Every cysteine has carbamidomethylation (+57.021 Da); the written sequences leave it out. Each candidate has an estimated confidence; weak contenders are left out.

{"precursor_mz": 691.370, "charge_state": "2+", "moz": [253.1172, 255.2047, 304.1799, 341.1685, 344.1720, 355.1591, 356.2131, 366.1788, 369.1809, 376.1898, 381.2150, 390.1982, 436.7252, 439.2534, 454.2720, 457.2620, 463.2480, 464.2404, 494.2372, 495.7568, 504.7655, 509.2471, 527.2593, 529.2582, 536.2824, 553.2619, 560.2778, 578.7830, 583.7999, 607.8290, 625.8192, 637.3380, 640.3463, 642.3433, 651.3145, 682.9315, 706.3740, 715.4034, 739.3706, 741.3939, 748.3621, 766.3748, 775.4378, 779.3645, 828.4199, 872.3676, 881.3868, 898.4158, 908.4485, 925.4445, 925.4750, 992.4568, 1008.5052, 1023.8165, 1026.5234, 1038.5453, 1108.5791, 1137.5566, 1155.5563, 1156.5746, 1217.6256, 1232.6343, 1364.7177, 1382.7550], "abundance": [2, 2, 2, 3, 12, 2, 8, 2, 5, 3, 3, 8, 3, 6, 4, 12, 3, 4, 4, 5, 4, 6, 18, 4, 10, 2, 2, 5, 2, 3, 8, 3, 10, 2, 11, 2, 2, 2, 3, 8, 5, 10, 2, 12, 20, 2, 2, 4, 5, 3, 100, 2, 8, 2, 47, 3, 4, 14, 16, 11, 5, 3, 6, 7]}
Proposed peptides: {"LLETPSTLHDQK": "near certain, 99%"}
Formula: C60H100N16O21
Share of listed intensity explained: 67%
Protein match: Exocyst complex component 2 (EXOC2, Q96KP1)
Explained peaks: 925.48 = y8, 1026.52 = y9, 828.42 = y7, 527.26 = y4, 1155.56 = y10, 1137.56 = y10-H2O, 457.26 = b4, 651.31 = internal PSTLHD, 640.35 = y5, 536.28 = internal PSTLH, 1008.51 = y9-H2O, 625.82 = y11-H2O++, 741.39 = y6, 390.20 = y3, 356.21 = b3, 439.25 = b4-H2O, 509.25 = y4-H2O, 1217.63 = b11-H2O, 908.45 = y8-NH3, 504.77 = y9-H2O++, 494.24 = internal LHDQ, 463.25 = y8++, 366.18 = internal LHD

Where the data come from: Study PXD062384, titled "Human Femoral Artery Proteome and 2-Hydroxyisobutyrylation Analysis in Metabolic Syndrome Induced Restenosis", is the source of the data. The material is from Homo sapiens. Enzymatic digestion was performed using trypsin. The instrument used was timsTOF Pro. Note that fragments of known charge are reported as if singly charged.